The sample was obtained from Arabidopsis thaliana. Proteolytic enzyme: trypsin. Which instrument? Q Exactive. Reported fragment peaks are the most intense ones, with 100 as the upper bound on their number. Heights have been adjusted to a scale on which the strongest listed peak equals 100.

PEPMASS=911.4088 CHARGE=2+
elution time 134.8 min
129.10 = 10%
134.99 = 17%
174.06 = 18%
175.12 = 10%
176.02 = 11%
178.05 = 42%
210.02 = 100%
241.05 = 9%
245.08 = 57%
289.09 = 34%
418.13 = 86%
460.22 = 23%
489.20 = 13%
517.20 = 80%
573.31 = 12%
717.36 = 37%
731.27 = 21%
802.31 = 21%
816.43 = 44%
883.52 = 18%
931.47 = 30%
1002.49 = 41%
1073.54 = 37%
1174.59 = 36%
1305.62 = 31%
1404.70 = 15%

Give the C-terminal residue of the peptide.
Arginine, symbol R.

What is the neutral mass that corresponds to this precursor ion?
1820.803 Da, which is the difference m/z − 1.00728 multiplied by 2.

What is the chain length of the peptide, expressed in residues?
The peptide is 18 residues long.

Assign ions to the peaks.
y1 +R 175.12, y5 460.22, y6 +L 573.31, y8 +GS 717.36, y9 +V 816.43, y10 +D 931.47, y11 +A 1002.49, y12 +A 1073.54, y13 +T 1174.59, y14 +M 1305.62, y15 +V 1404.70, b1 +[Acetyl]-M 174.06, b2 +D 289.09, b3 +E 418.13, b4 +V 517.20, b6-H2O 731.27, b7-H2O 802.31, a4 489.20, internal-DE 245.08

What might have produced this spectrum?
[Acetyl]-MDEVMTAADVGSLGGGNR
Conf.: firm
Not ruled out: none

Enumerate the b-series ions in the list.
b1, b2, b3 and b4.